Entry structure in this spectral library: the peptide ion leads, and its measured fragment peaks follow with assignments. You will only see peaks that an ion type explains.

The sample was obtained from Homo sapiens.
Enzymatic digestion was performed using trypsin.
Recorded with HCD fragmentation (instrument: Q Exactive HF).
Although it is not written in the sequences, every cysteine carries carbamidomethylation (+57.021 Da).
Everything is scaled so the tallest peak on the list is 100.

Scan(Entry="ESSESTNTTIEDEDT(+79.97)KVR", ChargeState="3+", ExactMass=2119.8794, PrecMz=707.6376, moz=[199.072,217.083,844.876,189.088,801.359,973.461,751.337,750.835,175.120,286.104,1071.440,796.388,694.315,795.885,693.812,643.290,1184.522,900.893,274.188,1086.545,402.283,752.369,942.394,216.099,900.391,485.321], rel_int=[100,92,89,62,45,44,43,42,39,39,38,38,34,33,33,25,24,23,23,22,21,20,19,18,18,18], ion=["b2-H2O","b2","y14++","a2","y13++","y8-H3PO4","y12++ isotope","y12++","y1","b3-H2O","y8","y14-H3PO4++ isotope","y11++ isotope","y14-H3PO4++","y11++","y10++","y9","y15-H2O++ isotope","y2","y9-H3PO4","y3","y13-H3PO4++","y7","int. TN","y15-H2O++","y4-H3PO4"])
Match confidence: very strong

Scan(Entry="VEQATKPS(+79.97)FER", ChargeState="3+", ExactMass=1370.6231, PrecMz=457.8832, moz=[617.306,201.124,229.119,587.798,523.277,563.752,508.236,175.120,230.151,846.449,373.204,358.146,627.781,715.283,520.254,745.402], rel_int=[100,70,38,27,24,23,20,19,18,11,11,11,10,10,9,8], ion=["y5-H3PO4","a2","b2","y10-H3PO4++","y9-H3PO4++","y9-NH3++","y8++","y1","int. TK","y7-H3PO4","y6-H3PO4++","y5++","y10-H2O++","y5","y4-H3PO4","y6-H3PO4"])
Match confidence: very strong